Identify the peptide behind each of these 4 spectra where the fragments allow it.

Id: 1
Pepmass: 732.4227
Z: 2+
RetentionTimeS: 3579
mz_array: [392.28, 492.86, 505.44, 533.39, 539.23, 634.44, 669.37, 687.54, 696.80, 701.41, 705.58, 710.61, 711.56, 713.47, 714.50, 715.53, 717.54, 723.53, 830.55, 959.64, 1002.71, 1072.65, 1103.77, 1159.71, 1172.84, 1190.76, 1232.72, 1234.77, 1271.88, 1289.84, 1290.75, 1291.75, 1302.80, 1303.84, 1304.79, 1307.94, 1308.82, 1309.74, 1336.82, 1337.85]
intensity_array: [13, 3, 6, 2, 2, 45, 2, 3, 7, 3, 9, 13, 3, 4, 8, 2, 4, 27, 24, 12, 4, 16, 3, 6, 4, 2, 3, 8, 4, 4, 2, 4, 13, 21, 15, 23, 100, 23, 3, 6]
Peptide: [TMTpro]-SLEVPTATSVR, about even or [TMTpro]-SIEVPTATSVR, about even
Fragment matches for the leading candidate: 634.44 is y6 or b3, 723.53 is p-H2O^2, 830.55 is y8 or b5, 1072.65 is y10, 392.28 is b1, 959.64 is y9, 705.58 is a4, 714.50 is y7-NH3, 505.44 is b2, 1002.71 is b7, 1289.84 is b10, 1271.88 is b10-H2O, 713.47 is y7-H2O, 1172.84 is b9-H2O, 1103.77 is b8, 1190.76 is b9, 533.39 is y5, 1290.75 is b10+i

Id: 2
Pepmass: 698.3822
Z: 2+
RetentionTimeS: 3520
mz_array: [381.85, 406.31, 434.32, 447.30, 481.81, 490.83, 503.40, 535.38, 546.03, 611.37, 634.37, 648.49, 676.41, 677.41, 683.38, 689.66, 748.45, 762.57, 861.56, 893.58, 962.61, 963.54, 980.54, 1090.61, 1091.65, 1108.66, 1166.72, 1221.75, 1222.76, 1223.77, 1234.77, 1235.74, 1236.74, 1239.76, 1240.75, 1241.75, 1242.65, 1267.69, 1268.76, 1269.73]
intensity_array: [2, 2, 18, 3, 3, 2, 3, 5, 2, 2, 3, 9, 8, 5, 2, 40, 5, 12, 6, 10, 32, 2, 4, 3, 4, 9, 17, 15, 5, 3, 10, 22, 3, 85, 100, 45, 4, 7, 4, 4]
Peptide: [TMTpro]-ETLNMSQLR, almost certain
Cleavages seen: 8 of 8
Fragment matches: 689.66 is p-H2O^2, 962.61 is y8, 434.32 is b1, 1221.75 is b8, 762.57 is b4, 893.58 is b5, 648.49 is b3, 1108.66 is b7, 861.56 is y7, 1222.76 is b8+i, 748.45 is y6, 535.38 is b2, 980.54 is b6, 1091.65 is b7-NH3, 634.37 is y5, 503.40 is y4, 481.81 is y8^2, 1090.61 is b7-H2O, 406.31 is a1

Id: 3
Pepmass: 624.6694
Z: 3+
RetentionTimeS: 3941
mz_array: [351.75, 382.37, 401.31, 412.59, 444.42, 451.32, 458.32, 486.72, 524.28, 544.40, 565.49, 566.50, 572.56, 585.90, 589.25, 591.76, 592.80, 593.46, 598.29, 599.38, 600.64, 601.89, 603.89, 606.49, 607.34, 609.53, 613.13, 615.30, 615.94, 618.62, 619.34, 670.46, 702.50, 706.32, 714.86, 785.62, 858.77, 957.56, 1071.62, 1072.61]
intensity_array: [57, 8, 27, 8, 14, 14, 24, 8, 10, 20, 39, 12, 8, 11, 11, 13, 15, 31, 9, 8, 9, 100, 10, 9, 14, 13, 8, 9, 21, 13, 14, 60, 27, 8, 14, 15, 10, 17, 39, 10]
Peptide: [TMTpro]-IFHVNGDDPEAVVR, almost certain
Cleavages seen: 8 of 13
Fragment matches: 601.89 is b8^2, 670.46 is y6, 351.75 is b3^2, 565.49 is b2, 1071.62 is y10, 702.50 is b3, 401.31 is b4^2, 458.32 is b5^2, 544.40 is b7^2, 957.56 is y9, 785.62 is y7, 714.86 is b10^2, 444.42 is y4, 566.50 is b2+i, 585.90 is y11^2, 1072.61 is y10+i, 486.72 is b6^2

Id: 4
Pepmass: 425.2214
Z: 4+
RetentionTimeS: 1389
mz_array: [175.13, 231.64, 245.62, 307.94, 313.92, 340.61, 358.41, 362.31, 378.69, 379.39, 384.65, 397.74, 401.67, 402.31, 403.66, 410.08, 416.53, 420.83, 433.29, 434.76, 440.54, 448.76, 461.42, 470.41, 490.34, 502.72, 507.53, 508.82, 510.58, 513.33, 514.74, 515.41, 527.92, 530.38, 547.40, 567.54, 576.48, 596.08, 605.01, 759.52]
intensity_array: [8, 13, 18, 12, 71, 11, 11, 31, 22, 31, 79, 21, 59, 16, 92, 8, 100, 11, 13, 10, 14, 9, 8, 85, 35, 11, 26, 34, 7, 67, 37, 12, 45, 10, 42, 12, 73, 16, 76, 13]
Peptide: [TMTpro]-GQGPDHSSARPER, almost certain
Cleavages seen: 8 of 12
Fragment matches: 403.66 is y11^3, 470.41 is y8^2, 384.65 is y10^3, 605.01 is y11^2, 576.48 is y10^2, 401.67 is y7^2, 527.92 is y9^2, 547.40 is b3, 490.34 is b2, 508.82 is b12^3, 362.31 is b1, 596.08 is y11-H2O^2, 759.52 is b5, 567.54 is y10-H2O^2, 358.41 is y6^2, 420.83 is p-H2O^4, 530.38 is b3-NH3, 448.76 is b6^2, 461.42 is y8-H2O^2, 175.13 is y1

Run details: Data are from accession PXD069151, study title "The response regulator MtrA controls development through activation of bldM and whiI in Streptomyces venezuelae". The sample was prepared from Streptomyces venezuelae. Sample conditions: strain: NRRL B-65442; material: mycelium from agar colonies; time: 5 days; mixed channels: wild type and mtrA deletion, each on MYM agar and R2YE agar; genome: NZ_CP018074.1. The protease used was trypsin. Fragmentation: CID; instrument: Orbitrap Eclipse. Fragments were measured at unit resolution, so match them within 0.5 m/z.